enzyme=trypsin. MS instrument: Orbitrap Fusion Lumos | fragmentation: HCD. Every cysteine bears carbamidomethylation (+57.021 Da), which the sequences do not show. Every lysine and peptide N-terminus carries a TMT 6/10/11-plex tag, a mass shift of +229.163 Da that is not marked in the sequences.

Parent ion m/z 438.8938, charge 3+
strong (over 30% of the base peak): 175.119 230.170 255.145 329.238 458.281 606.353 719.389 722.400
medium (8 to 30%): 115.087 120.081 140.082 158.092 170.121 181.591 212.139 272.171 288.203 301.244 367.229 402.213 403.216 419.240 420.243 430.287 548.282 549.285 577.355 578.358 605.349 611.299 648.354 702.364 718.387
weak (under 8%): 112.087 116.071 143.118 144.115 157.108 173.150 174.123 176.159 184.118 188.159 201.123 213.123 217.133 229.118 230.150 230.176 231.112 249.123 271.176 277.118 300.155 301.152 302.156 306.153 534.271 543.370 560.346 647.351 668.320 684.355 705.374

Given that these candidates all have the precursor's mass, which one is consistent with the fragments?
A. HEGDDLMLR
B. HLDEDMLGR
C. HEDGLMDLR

Result: C, HEDGLMDLR. b and y ions matched to peaks: 7 for A, 3 for B and 9 for C.

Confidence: 95%
Assignments: Imm-R-NH3 at 112.087; y1-H2O at 157.108; y1-NH3 at 158.092; y1 at 175.119; b1^2+ at 184.118; intact tag at 230.170; y2-NH3 at 271.176; y2 at 288.203; b3^2+ at 306.153; b1 at 367.229; y4 at 534.271; b3 at 611.299; y5 at 647.351; b4 at 668.320